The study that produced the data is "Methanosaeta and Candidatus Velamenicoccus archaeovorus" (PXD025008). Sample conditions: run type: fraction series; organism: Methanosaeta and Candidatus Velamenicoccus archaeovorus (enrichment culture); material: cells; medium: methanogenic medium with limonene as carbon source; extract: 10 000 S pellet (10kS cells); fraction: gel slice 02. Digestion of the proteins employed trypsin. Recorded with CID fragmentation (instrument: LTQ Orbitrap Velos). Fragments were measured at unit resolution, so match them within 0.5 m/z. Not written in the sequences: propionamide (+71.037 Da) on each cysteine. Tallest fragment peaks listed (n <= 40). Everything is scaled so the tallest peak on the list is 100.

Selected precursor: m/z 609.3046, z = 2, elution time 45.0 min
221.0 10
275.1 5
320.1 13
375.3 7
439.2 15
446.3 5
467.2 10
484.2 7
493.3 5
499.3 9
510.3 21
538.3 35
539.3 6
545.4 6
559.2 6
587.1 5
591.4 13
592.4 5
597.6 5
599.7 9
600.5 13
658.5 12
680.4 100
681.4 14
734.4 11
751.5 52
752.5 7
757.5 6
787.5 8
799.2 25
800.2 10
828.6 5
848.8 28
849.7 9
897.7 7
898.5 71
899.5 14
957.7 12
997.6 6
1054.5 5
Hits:
* YGVFAPVYCK: very strong, 99%
Chemical formula: C59H84N12O14S; Calculated mass: 1216.5951 Da; Explained intensity: 68%; Backbone bonds with an ion: 6 of 9; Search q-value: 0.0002; Order not shown by the fragments: P6-V7, Y8-K10
Matched peaks: 221.0 b2, 320.1 b3, 439.2 a4, 467.2 b4, 484.2 y3, 499.3 y8^2, 510.3 a5, 538.3 b5, 539.3 b5 13C, 600.5 parent-18^2, 680.4 y5, 681.4 y5 13C, 734.4 b7, 751.5 y6, 752.5 y6 13C, 898.5 y7, 899.5 y7 13C, 997.6 y8, 1054.5 y9